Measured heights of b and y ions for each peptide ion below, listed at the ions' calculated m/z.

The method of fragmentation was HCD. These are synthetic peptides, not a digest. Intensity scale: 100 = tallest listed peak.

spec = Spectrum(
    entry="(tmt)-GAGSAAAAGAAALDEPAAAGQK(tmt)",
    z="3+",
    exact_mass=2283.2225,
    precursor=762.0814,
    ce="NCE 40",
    mz_array=[287.19, 376.28, 415.25, 436.26, 504.33, 561.36, 573.32, 632.39, 644.36, 703.43, 715.39, 774.47, 786.43, 843.45, 871.52, 914.49, 985.53, 1000.56, 1056.56, 1115.59, 1299.71],
    intensity_array=[8, 100, 7, 10, 20, 75, 44, 37, 79, 32, 58, 20, 34, 31, 83, 27, 23, 14, 21, 20, 7],
    annotation=["b1+", "y1+", "b3+", "y7++", "y2+", "y3+", "b5+", "y4+", "b6+", "y5+", "b7+", "y6+", "b8+", "b9+", "y7+", "b10+", "b11+", "y8+", "b12+", "y9+", "y11+"]
)

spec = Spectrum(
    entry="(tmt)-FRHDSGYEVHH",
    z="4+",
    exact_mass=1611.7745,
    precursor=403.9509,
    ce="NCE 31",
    mz_array=[147.07, 156.08, 196.61, 262.48, 267.17, 291.49, 293.14, 310.50, 335.70, 392.20, 393.22, 436.73, 465.24, 521.25, 546.77, 611.30, 785.43, 929.48],
    intensity_array=[3, 81, 6, 5, 2, 7, 13, 7, 4, 13, 32, 18, 100, 12, 33, 19, 3, 2],
    annotation=["y2++", "y1+", "y3++", "b4+++", "b2++", "b5+++", "y2+", "b6+++", "b3++", "y3+", "b4++", "b5++", "b6++", "y4+", "b7++", "b8++", "b4+", "b6+"]
)

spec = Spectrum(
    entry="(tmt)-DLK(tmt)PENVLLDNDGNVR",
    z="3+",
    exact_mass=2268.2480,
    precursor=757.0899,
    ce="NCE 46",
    mz_array=[175.12, 274.19, 345.20, 388.23, 408.27, 445.25, 456.80, 458.28, 521.32, 560.28, 578.34, 627.88, 674.32, 684.42, 789.35, 798.47, 815.54, 902.43, 998.54, 1015.52, 1114.59, 1155.68, 1228.63, 1454.72],
    intensity_array=[51, 9, 89, 3, 22, 100, 3, 25, 24, 4, 60, 16, 35, 5, 7, 2, 7, 6, 4, 5, 2, 3, 2, 3],
    annotation=["y1+", "y2+", "b1+", "y3+", "b3++", "y4+", "b4++", "b2+", "b5++", "y5+", "b6++", "b7++", "y6+", "b8++", "y7+", "b10++", "b3+", "y8+", "b14++", "y9+", "y10+", "b6+", "y11+", "y13+"]
)

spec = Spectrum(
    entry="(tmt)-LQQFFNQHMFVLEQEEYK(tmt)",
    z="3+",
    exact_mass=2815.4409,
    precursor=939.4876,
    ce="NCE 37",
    mz_array=[343.25, 376.28, 471.31, 539.34, 599.37, 636.84, 668.38, 702.36, 746.44, 775.89, 797.42, 825.43, 893.51, 925.48, 946.49, 1007.55, 1054.53, 1135.61, 1167.61, 1266.68, 1272.67, 1413.75, 1544.79],
    intensity_array=[20, 54, 18, 48, 38, 100, 32, 52, 46, 34, 24, 13, 27, 25, 3, 30, 25, 64, 27, 10, 3, 10, 3],
    annotation=["b1+", "y1+", "b2+", "y2+", "b3+", "b8++", "y3+", "b9++", "b4+", "b10++", "y4+", "b11++", "b5+", "y5+", "b13++", "b6+", "y6+", "b7+", "y7+", "y8+", "b8+", "y9+", "y10+"]
)

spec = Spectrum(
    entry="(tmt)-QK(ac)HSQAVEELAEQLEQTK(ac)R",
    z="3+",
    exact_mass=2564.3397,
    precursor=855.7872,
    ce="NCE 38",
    mz_array=[175.12, 333.20, 345.22, 358.23, 376.72, 440.75, 446.27, 476.26, 525.80, 528.33, 574.33, 590.32, 654.84, 665.39, 703.37, 711.38, 746.90, 752.43, 811.42, 816.46, 880.48, 944.52, 951.52, 1050.59, 1073.56, 1144.60, 1179.63, 1196.12, 1257.68, 1308.67, 1386.72, 1515.76, 1621.84],
    intensity_array=[24, 12, 4, 3, 18, 48, 7, 85, 28, 10, 11, 33, 39, 13, 16, 10, 5, 7, 100, 15, 5, 25, 7, 5, 17, 19, 2, 3, 7, 3, 3, 4, 4],
    annotation=["y1+", "b3++", "y2+", "b1+", "b4++", "b5++", "y3+", "b6++", "b7++", "b2+", "y4+", "b8++", "b9++", "b3+", "y5+", "b10++", "b11++", "b4+", "b12++", "y6+", "b5+", "y7+", "b6+", "b7+", "y8+", "y9+", "b8+", "b18++", "y10+", "b9+", "y11+", "y12+", "b12+"]
)

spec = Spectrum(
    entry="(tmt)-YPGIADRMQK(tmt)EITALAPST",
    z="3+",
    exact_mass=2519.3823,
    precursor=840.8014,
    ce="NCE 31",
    mz_array=[207.10, 304.15, 375.19, 393.23, 731.43, 837.97, 846.46, 874.48, 931.02, 981.55, 1017.07, 1064.59, 1073.61, 1109.13],
    intensity_array=[8, 100, 16, 37, 3, 8, 13, 10, 6, 8, 32, 21, 52, 79],
    annotation=["y2+", "y3+", "y4+", "b1+", "b5+", "y13++", "b6+", "b11++", "b12++", "b13++", "b14++", "y18++", "b15++", "b16++"]
)

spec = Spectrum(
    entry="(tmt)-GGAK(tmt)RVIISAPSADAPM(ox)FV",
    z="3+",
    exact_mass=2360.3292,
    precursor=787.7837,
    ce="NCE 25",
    mz_array=[265.15, 412.19, 509.24, 580.28, 627.43, 670.94, 706.46, 798.50, 834.02, 891.54, 927.05, 950.43, 1049.10],
    intensity_array=[9, 2, 36, 4, 2, 1, 6, 2, 7, 44, 100, 1, 13],
    annotation=["y2+", "y3+", "y4+", "y5+", "b8++", "b9++", "b10++", "b12++", "b13++", "b14++", "b15++", "y9+", "b17++"]
)

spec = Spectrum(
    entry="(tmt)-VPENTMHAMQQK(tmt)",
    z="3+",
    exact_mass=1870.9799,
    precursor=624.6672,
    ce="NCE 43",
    mz_array=[329.24, 376.28, 426.29, 504.33, 519.77, 555.33, 632.39, 669.38, 763.43, 770.42, 834.47, 901.47, 971.53],
    intensity_array=[100, 41, 2, 33, 14, 29, 23, 43, 34, 57, 30, 45, 7],
    annotation=["b1+", "y1+", "b2+", "y2+", "b7++", "b3+", "y3+", "b4+", "y4+", "b5+", "y5+", "b6+", "y6+"]
)

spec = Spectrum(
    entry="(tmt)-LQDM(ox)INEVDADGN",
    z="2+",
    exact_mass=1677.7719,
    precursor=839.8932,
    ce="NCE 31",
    mz_array=[133.06, 190.08, 305.11, 343.25, 376.15, 471.31, 491.17, 586.34, 733.38, 846.46, 960.50, 1089.54, 1188.61, 1303.64],
    intensity_array=[47, 29, 35, 18, 24, 24, 12, 71, 82, 100, 35, 76, 29, 18],
    annotation=["y1+", "y2+", "y3+", "b1+", "y4+", "b2+", "y5+", "b3+", "b4+", "b5+", "b6+", "b7+", "b8+", "b9+"]
)

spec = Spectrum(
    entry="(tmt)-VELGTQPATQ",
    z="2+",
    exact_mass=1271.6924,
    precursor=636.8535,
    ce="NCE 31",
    mz_array=[147.08, 248.12, 319.16, 329.24, 416.21, 458.28, 571.37, 628.39, 729.43, 857.49, 954.55, 1025.58, 1126.63],
    intensity_array=[26, 48, 2, 8, 46, 10, 10, 13, 23, 100, 3, 17, 7],
    annotation=["y1+", "y2+", "y3+", "b1+", "y4+", "b2+", "b3+", "b4+", "b5+", "b6+", "b7+", "b8+", "b9+"]
)